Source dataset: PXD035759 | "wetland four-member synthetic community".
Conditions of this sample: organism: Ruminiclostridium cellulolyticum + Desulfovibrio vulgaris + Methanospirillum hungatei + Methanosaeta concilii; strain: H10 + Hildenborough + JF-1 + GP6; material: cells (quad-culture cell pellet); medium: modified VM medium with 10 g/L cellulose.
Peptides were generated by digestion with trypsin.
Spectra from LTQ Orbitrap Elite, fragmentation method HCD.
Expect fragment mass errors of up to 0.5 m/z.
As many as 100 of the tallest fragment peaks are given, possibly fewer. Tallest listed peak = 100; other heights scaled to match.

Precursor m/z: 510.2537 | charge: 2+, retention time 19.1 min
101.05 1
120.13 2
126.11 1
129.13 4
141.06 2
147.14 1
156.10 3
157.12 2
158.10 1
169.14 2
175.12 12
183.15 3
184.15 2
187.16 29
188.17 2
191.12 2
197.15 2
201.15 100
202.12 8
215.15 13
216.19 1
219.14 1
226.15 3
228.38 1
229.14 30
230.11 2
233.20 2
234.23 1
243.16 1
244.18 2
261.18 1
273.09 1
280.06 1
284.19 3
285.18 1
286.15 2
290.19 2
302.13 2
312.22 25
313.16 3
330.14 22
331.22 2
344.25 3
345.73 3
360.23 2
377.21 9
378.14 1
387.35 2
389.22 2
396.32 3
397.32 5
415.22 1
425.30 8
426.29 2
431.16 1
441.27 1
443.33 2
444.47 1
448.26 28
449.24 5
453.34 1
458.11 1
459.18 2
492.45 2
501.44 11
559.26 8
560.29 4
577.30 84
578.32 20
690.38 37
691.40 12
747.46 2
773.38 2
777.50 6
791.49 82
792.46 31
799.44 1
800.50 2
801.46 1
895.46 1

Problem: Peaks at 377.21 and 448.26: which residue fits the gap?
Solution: Gap: 71.05 | Match: alanine (A) | Residue mass: 71.04

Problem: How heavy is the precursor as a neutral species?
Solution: With 1.00728 as the proton mass, (m/z − 1.00728) × 2 = 1018.493 Da.

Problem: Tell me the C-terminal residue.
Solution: Arginine (R)

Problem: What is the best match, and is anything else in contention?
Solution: {"DITIEASDR": 0.99}

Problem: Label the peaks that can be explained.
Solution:
mz,ion
175.12,y1
201.15,a2
229.14,b2
312.22,b3-18
330.14,b3
345.73,y6^2
377.21,y3
378.14,y3 iso1
396.32,y7^2
425.30,b4-18
443.33,b4
448.26,y4
449.24,y4 iso1
501.44,p-18^2
559.26,y5-18
577.30,y5
578.32,y5 iso1
690.38,y6
691.40,y6 iso1
773.38,y7-18
791.49,y7
792.46,y7 iso1

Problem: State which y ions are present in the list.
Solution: y1, y3, y4, y5, y6 and y7.

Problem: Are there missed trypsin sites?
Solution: No missed cleavages.

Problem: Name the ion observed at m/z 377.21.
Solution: The m/z 377.21 peak is y3, meaning the last 3 residues (SDR), charge 1+.

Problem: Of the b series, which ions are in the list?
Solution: b2, b3 and b4.